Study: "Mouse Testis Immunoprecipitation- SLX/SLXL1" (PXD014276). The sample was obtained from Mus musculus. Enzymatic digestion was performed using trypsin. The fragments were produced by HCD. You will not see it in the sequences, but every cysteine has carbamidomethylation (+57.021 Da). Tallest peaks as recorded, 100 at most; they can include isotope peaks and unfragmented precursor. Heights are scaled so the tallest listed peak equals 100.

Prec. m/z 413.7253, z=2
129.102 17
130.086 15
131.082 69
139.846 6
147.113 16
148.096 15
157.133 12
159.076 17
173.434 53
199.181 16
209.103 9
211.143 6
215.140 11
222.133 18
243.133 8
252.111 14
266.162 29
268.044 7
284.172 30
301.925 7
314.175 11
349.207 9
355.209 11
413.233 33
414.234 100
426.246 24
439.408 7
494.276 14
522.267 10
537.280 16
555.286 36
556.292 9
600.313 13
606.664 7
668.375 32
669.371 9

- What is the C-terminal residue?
  Lysine, K.

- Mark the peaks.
  129.102 y(1)-H2O
130.086 y(1)-NH3
131.082 a(2)
147.113 y(1)
159.076 b(2)
209.103 AH internal
215.140 LE-CO internal
243.133 LE internal
266.162 y(2)-H2O
284.172 y(2)
355.209 y(3)
426.246 y(4)
537.280 y(5)-H2O
555.286 y(5)
556.292 y(5) isotope
668.375 y(6)

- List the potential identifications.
  SALEAAHK
Confidence in the match: 0.99

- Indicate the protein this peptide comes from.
  Alcohol dehydrogenase class-3 (Adh5, P28474), residues 277 to 284.

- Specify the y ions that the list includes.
  y1, y2, y3, y4, y5 and y6.